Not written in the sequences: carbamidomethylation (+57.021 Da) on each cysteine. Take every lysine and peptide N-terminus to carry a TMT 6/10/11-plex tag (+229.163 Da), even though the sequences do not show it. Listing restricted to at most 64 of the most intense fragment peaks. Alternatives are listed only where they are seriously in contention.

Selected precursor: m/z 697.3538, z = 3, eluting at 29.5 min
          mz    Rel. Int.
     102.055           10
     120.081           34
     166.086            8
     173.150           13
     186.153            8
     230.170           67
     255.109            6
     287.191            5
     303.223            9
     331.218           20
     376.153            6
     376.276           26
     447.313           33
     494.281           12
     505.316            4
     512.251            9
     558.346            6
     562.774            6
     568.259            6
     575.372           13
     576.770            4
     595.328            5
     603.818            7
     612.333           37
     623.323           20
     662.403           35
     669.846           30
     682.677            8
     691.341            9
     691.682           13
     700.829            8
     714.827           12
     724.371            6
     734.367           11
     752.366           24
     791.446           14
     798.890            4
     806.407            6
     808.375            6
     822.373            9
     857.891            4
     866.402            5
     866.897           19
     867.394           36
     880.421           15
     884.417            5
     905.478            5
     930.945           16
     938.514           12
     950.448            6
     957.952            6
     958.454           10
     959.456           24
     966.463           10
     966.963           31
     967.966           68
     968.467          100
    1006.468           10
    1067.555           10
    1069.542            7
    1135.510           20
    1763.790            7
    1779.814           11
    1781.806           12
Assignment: TYEEDREFESQAK
Confidence in the match: 99%
Other contenders: none found
Formula: C85[13C]8H142N20[15N]2O32
Matched intensity: 57%
Bonds covered: 12 of 12
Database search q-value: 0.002
Specificity: one end was not made by the enzyme
Order not shown by the fragments: none
Interpreted peaks: 102.06: immonium E, 120.08: immonium F, 230.17: whole tag, 303.22: a1, 331.22: b1, 376.28: y1, 447.31: y2, 494.28: b2, 512.25: b6++, 558.35: y3-NH3, 568.26: b7-NH3++, 575.37: y3, 576.77: b7++, 595.33: a3, 603.82: y8-NH3++, 612.33: y8++, 623.32: b3, 662.40: y4, 669.85: y9++, 691.68: precursor-NH3+++, 714.83: b9++, 724.37: a4, 734.37: y10++, 752.37: b4, 791.45: y5, 798.89: y11++, 822.37: b11++, 857.89: b12++, 867.39: b5, 880.42: y12++, 938.51: y6, 1006.47: b6-NH3, 1067.56: y7, 1135.51: b7-NH3

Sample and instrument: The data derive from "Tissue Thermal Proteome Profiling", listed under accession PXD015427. Sample origin: Rattus norvegicus. Thermal proteome profiling is applied to tissues from animals dosed with the histone deacetylase inhibitor panobinostat, and to whole blood, to map proteome-wide thermal stability and organ-specific target and off-target engagement. Samples heated across a temperature range are multiplexed with TMT10 labels, so each run holds several temperature points. The proteins were cleaved with trypsin. The fragmentation method was HCD, and the measurements were made on Q Exactive.